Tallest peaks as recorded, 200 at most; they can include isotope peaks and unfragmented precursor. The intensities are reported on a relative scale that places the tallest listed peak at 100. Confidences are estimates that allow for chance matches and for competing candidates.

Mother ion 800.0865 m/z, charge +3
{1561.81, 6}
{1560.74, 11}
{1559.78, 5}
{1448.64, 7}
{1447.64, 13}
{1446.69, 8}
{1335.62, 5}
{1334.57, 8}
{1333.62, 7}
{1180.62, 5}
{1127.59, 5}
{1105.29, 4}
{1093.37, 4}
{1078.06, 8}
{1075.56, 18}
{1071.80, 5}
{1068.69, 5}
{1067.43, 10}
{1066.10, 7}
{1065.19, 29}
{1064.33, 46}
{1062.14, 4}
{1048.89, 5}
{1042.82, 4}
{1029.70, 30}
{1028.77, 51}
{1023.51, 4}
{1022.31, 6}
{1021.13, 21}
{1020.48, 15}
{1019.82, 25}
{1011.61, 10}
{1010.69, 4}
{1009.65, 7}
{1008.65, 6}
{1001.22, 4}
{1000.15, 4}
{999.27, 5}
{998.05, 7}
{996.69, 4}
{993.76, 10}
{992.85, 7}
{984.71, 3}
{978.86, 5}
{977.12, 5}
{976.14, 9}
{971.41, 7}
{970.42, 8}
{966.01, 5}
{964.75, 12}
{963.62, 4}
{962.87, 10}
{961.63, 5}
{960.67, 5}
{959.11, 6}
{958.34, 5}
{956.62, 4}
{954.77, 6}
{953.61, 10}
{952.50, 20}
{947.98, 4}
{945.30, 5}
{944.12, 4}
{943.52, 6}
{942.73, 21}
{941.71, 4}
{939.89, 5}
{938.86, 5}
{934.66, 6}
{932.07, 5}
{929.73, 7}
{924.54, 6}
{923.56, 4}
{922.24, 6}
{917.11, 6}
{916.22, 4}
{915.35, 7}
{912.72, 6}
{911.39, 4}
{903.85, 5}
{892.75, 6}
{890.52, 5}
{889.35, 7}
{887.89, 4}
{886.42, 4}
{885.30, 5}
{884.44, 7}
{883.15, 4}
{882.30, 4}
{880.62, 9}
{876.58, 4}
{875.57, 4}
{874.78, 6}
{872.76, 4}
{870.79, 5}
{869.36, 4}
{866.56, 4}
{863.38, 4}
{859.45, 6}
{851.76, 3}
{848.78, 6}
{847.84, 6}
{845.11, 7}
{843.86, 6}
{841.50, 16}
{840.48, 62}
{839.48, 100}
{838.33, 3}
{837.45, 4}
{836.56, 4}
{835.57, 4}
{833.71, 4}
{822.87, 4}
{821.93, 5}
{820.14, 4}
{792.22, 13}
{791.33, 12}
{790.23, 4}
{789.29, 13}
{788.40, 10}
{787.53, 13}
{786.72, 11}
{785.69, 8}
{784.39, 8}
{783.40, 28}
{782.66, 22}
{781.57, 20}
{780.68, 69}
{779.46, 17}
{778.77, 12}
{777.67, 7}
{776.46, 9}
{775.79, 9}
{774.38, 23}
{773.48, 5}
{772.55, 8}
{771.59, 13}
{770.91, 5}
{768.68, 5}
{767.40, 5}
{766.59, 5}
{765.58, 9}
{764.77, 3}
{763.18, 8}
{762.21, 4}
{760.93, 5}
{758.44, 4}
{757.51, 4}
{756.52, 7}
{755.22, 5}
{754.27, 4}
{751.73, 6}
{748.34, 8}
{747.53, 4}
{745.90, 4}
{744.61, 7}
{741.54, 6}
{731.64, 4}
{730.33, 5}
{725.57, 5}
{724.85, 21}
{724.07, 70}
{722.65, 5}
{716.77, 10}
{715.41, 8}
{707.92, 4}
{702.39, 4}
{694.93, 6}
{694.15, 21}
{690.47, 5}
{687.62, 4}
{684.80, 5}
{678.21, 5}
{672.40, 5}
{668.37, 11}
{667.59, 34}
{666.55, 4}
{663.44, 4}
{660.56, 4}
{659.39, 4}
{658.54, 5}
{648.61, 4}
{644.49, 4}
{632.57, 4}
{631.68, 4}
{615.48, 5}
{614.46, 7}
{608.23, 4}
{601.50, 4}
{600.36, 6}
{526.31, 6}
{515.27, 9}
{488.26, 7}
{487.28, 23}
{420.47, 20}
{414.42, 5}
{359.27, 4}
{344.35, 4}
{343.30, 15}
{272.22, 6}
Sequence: NMLTSMLNDELALLPQVTAAPR
Confidence: 0.90
Modified residues: none
Precursor error: -0.8 ppm
Share of listed intensity explained: 34%
Precursor neutral mass: 2397.238 Da
Order not shown by the fragments: N1-M6, N8-A12, P15-V17, T18-A19, P21-R22
Assignments:
mz,ion
272.22,y2
343.30,y3
420.47,y8^2
515.27,y5
667.59,b12^2
678.21,b6
724.07,b13^2
771.59,b14-H2O^2
774.38,b7-NH3
780.68,b14^2
791.33,b7
839.48,y8
840.48,y8 13C
942.73,b17^2
952.50,y9
953.61,y9 13C
1011.61,y19-H2O^2
1020.48,b9 or y19^2
1028.77,b19^2
1064.33,b20^2
1333.62,b12
1446.69,b13
1559.78,b14

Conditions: Sample organism: Magallana gigas. The sample: material: gill mitochondria; extract: phosphoprotein-enriched mitochondrial proteins. The enzyme used for digestion was trypsin. Fragmentation mode: CID. Expect fragment mass errors of up to 0.5 m/z.